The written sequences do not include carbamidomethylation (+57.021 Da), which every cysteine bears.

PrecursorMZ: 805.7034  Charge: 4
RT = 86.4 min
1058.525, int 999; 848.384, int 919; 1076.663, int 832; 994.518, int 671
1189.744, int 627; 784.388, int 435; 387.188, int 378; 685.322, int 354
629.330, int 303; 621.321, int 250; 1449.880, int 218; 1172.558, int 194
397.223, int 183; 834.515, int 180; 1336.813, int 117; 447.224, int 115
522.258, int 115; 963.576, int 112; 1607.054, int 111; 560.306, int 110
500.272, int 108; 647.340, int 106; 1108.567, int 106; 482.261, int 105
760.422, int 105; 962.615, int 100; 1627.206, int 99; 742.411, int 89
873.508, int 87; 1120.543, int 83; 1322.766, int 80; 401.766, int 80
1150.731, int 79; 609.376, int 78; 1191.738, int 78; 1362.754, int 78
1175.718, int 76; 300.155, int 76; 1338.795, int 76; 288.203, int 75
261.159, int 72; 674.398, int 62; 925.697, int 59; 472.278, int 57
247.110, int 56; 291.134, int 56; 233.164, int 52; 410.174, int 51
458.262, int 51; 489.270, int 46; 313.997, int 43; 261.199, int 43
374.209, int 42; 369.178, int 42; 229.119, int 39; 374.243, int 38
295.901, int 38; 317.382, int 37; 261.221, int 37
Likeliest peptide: SIADIFLINKPKVPLWIVNPLYYM(+15.99)VEK (fairly confident, 90%)
PTMs: oxidation on M24
Chemical formula: C156H243N33O38S
Error: +0.9 ppm
Intensity explained: 64%
Cleavages seen: 10 of 26
Order not fixed by the main ion series: S1-D4, N9-V18, P20-L21, M24-K27
Annotated peaks:
1058.525,y8
848.384,y6
994.518,y8-CH4SO
784.388,y6-CH4SO
387.188,b4
685.322,y5
629.330,b6-H2O
621.321,y5-CH4SO
1172.558,y9
397.223,internal PLW
447.224,internal ADIF
522.258,y4
500.272,b5
647.340,b6
1108.567,y9-CH4SO
482.261,b5-H2O
760.422,b7
742.411,b7-H2O
873.508,b8
609.376,internal PLWIV
300.155,internal IAD
261.159,internal IF
472.278,a5
247.110,internal M(+15.99)V
233.164,internal IF-CO
410.174,internal YM(+15.99)V
458.262,y4-CH4SO
489.270,internal DIFL
374.209,internal PLY
369.178,b4-H2O
229.119,internal DI
374.243,internal IFL

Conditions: The sample derives from Schistosoma mansoni. Sample details: material: esophageal fragment; time: adult, 45 days after mouse infection. The proteins were cleaved with trypsin.